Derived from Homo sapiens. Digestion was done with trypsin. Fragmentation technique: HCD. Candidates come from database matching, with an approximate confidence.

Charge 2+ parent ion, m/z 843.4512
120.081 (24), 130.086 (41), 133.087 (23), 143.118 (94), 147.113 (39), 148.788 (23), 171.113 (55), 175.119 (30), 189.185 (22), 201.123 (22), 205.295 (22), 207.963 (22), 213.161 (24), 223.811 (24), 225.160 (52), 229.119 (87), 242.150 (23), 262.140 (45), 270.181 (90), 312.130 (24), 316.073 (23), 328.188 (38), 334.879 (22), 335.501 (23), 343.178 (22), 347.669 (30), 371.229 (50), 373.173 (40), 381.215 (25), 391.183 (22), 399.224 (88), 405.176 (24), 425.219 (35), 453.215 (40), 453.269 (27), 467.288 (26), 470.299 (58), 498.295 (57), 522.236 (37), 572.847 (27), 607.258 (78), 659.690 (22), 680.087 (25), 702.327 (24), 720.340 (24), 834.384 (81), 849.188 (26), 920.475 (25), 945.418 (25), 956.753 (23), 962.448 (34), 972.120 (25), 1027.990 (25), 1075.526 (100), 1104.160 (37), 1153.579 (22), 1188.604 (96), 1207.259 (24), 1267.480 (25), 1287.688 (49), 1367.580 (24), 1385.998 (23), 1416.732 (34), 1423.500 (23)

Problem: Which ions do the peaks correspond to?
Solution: 130.086 [y1-NH3], 143.118 [a2], 147.113 [y1], 171.113 [b2], 201.123 [internal LS], 213.161 [internal LV], 229.119 [internal VE], 242.150 [internal IQ], 262.140 [y2], 270.181 [b3], 328.188 [internal VEV], 371.229 [a4], 373.173 [y3-H2O], 381.215 [b4-H2O], 391.183 [y3], 399.224 [b4], 470.299 [a5], 498.295 [b5], 607.258 [y5], 702.327 [y6-H2O], 720.340 [y6], 834.384 [y7], 945.418 [y8-NH3], 962.448 [y8], 1075.526 [y9], 1188.604 [y10], 1287.688 [y11], 1416.732 [y12]

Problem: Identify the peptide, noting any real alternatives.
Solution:
#1 GLVEVIIQNLSEEDK	0.99

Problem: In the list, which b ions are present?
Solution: b2, b3, b4 and b5.